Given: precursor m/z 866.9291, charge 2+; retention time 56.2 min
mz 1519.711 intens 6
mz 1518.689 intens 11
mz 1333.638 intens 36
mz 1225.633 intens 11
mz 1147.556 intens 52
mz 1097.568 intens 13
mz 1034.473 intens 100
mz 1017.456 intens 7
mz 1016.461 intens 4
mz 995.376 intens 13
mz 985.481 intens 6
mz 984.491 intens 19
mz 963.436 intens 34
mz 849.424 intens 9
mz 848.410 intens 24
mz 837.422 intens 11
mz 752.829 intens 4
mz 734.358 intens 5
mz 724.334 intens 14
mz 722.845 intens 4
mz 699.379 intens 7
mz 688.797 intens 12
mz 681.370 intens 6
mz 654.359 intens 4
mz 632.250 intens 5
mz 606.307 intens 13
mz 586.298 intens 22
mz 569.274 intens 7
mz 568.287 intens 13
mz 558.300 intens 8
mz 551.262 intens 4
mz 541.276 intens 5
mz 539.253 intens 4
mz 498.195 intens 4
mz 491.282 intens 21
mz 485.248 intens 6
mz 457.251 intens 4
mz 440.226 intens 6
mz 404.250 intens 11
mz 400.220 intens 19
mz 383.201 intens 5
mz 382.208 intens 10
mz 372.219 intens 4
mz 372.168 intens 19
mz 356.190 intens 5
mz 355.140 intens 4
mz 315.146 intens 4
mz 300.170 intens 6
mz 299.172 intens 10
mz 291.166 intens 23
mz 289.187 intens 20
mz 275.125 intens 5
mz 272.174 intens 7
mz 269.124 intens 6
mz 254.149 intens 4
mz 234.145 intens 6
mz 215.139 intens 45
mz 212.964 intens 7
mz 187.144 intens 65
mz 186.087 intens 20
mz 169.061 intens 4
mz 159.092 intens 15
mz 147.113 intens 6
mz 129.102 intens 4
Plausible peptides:
#1 TLGQWIADNQDSLGSK (firm)
Chemical formula: C74H117N21O27 | Mass error: +0.5 ppm | Explained intensity: 72% | Cleavages seen: 12 of 15 | Observed mass: 1731.844 Da | Residues the ladder does not order: T1-L2, G3-Q4, N9-Q10
Annotation:
mz,ion
129.102,y_1-H2O
147.113,y_1
159.092,Imm-W
186.087,GQ internal
187.144,a_2
215.139,b_2
234.145,y_2
254.149,b_3-H2O
272.174,WI-CO internal
291.166,y_3
299.172,LGQ internal
300.170,WI internal
315.146,QW internal
372.168,GQW internal
382.208,b_4-H2O
400.220,b_4
404.250,y_4
485.248,LGQW internal
491.282,y_5
558.300,a_5
568.287,b_5-H2O
569.274,b_5-NH3
586.298,b_5
606.307,y_6
681.370,b_6-H2O
699.379,b_6
848.410,y_8
963.436,y_9
1016.461,y_10-H2O
1034.473,y_10
1147.556,y_11
1333.638,y_12
Apparently also in the isolation window: HHVMNDM[+15.9949]NPGNLQLFINAYNSR (3+), giving b_2 275.125, y_4 539.253, y_6 724.334, y_7 837.422, y_8 984.491, b_8 995.376, y_9 1097.568, y_10 1225.633

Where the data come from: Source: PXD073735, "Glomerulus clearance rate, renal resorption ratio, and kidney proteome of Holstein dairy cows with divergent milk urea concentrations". Organism of origin: Bos taurus. Sample details: strain: German Holstein; material: kidney cortex and medulla; medium: total mixed ration, 15% crude protein. The sample was digested using trypsin. Instrument = Q Exactive HF.